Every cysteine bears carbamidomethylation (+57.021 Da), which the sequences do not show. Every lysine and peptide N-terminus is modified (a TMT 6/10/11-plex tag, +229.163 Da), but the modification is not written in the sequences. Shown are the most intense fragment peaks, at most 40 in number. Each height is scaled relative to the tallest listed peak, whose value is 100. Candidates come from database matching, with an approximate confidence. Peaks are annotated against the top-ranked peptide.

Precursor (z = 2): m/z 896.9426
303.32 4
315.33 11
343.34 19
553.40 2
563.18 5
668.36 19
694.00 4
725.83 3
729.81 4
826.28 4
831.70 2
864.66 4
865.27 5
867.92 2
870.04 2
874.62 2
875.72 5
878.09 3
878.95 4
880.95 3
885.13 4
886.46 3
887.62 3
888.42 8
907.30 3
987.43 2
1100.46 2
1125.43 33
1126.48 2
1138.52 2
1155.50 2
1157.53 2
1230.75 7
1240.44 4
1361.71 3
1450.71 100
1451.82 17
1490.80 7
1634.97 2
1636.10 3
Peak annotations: {"303.32": "y(2)+", "563.18": "y(4)+", "907.30": "y(7)+", "1125.43": "y(9)+", "1240.44": "y(10)+", "1450.71": "y(12)+", "725.83": "y(12)++", "343.34": "b(1)+", "553.40": "b(3)+", "668.36": "b(4)+", "886.46": "b(6)+", "987.43": "b(7)+", "1230.75": "b(9)+", "1361.71": "b(10)+", "1490.80": "b(11)+", "315.33": "a(1)+", "1126.48": "y(9)+ isotope", "1451.82": "y(12)+ isotope"}
Plausible peptides: {"IPIDSMTNEMEQR": "99%"}
Calculated monoisotopic mass: 1791.8698 Da
Error: +0.5 ppm
Backbone bonds with an ion: 8 of 12
Precursor neutral mass: 1791.871 Da

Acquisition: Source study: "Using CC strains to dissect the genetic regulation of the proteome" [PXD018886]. Source organism: Mus musculus. Experimental condition: material: liver; strain: Collaborative Cross inbred strains (mixed); mixed: 10 Collaborative Cross mice of both sexes plus pooled reference channel. Peptides were generated by digestion with trypsin. Measured on Orbitrap Fusion Lumos (CID). Expect fragment mass errors of up to 0.5 m/z.